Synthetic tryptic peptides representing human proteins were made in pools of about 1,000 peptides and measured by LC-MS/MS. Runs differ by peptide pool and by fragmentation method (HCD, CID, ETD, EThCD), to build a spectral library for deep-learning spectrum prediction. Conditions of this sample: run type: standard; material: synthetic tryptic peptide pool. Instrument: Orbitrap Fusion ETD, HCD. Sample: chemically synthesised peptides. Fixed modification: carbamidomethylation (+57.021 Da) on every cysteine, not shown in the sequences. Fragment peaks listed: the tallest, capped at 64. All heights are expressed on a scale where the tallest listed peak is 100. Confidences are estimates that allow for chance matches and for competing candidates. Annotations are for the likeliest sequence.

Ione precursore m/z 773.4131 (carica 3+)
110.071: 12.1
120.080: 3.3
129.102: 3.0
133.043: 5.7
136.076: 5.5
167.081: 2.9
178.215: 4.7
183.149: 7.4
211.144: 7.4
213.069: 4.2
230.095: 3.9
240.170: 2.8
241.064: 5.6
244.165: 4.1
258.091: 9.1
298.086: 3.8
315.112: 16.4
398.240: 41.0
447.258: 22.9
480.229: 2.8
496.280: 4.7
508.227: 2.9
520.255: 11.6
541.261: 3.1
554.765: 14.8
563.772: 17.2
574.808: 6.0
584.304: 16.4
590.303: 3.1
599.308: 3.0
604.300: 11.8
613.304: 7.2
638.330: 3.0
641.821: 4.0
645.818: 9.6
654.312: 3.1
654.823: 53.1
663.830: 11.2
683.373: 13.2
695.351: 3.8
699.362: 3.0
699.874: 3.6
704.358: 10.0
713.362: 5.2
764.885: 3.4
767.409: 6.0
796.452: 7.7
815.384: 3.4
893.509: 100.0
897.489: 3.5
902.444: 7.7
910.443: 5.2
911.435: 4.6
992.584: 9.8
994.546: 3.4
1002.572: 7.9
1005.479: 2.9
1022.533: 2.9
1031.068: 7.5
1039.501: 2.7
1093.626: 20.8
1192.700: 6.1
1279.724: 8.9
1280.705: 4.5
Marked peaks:
- 244.165: y2
- 398.240: y4
- 584.304: y6
- 683.373: y7
- 796.452: y8
- 893.509: y9
- 447.258: y9^2+
- 992.584: y10
- 1093.626: y11
- 1192.700: y12
- 1279.724: y13
- 897.489: y17^2+
- 1002.572: y19^2+
- 1031.068: y20^2+
- 258.091: b2
- 315.112: b3
- 638.330: b6
- 902.444: b8
- 1039.501: b9
- 520.255: b9^2+
- 563.772: b10^2+
- 613.304: b11^2+
- 663.830: b12^2+
- 713.362: b13^2+
- 129.102: y1-H2O
- 554.765: b10-H2O^2+
- 604.300: b11-H2O^2+
- 654.823: b12-H2O^2+
- 704.358: b13-H2O^2+
- 133.043: a1
- 230.095: a2
- 767.409: precursor-H2O^3+
- 183.149: PI-CO internal
- 211.144: PI internal
- 496.280: PLVGE internal
- 110.071: immonium H
- 136.076: immonium Y
Leading candidate: CPGPIITYHSVTVPLVGEPGPK
Estimated probability: 0.99
PTMs: only the fixed ones | Elemental formula: C106H168N26O30S | Theoretical neutral mass: 2317.2140 Da | Precursor error: +1.5 ppm | Matched intensity: 83% | Cleavages seen: 15 of 21 | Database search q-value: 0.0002